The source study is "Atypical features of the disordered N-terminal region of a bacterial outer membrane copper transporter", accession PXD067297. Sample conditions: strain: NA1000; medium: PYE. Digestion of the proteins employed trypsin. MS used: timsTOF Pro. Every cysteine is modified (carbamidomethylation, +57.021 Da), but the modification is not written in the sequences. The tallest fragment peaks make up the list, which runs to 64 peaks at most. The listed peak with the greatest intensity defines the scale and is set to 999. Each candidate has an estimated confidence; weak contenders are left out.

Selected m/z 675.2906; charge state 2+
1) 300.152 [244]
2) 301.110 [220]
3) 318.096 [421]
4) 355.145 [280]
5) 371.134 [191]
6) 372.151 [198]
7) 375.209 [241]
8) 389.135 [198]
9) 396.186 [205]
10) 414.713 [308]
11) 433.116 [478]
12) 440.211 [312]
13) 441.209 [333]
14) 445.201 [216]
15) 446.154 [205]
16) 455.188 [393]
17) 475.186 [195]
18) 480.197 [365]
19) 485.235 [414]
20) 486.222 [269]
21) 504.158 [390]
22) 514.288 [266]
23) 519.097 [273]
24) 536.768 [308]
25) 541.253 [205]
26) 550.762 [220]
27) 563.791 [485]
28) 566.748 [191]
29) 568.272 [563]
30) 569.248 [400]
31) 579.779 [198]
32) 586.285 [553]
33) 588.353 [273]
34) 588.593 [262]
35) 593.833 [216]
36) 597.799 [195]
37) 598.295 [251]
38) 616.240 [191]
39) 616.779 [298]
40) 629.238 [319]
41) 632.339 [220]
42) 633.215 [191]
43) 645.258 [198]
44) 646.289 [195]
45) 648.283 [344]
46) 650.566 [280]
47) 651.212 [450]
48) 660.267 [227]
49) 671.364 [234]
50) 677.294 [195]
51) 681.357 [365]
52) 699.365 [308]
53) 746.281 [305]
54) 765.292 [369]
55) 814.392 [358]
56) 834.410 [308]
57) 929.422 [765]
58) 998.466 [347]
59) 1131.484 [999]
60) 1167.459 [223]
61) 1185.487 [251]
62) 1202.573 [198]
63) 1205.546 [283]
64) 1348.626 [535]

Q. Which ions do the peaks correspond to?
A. 300.152: b3 | 372.151: int ADGQ | 485.235: b5 | 568.272: b6-18 | 569.248: b6-17 | 586.285: b6 | 651.212: y6 | 681.357: b7-18 | 699.365: b7 | 746.281: y7-18 | 814.392: b8 | 929.422: b9 | 1131.484: b11 | 1185.487: b12-17

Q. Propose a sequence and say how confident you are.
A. LADGQTLDDSDAE - confident, 99%